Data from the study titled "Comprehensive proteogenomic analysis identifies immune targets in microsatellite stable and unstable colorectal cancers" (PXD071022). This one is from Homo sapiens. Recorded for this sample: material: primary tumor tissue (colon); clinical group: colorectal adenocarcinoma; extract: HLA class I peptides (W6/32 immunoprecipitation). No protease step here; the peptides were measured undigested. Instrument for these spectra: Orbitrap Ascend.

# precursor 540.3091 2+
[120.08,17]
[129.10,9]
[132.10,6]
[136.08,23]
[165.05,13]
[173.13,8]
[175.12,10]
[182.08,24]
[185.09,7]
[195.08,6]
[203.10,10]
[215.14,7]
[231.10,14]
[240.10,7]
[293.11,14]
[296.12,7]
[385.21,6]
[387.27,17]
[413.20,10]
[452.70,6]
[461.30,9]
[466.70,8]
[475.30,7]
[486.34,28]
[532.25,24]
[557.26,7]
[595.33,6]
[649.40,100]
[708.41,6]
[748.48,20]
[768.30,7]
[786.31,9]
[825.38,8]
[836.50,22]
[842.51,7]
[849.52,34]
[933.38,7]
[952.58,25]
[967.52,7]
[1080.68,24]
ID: ETTVYVIVR
Est. probability: 99%
Mods: none; Monoisotopic mass: 1078.6023 Da; Error: +1.3 ppm; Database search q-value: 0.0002; Protein: Phosphoinositide 3-kinase adapter protein 1 (PIK3AP1, Q6ZUJ8); Residues: 191-199; Species: Homo sapiens; Measured neutral mass: 1078.604 Da
Annotated peaks: 136.08: imm. Y | 175.12: y1 | 203.10: a2 | 231.10: b2 | 387.27: y3 | 413.20: b4-H2O | 486.34: y4 | 649.40: y5 | 748.48: y6 | 849.52: y7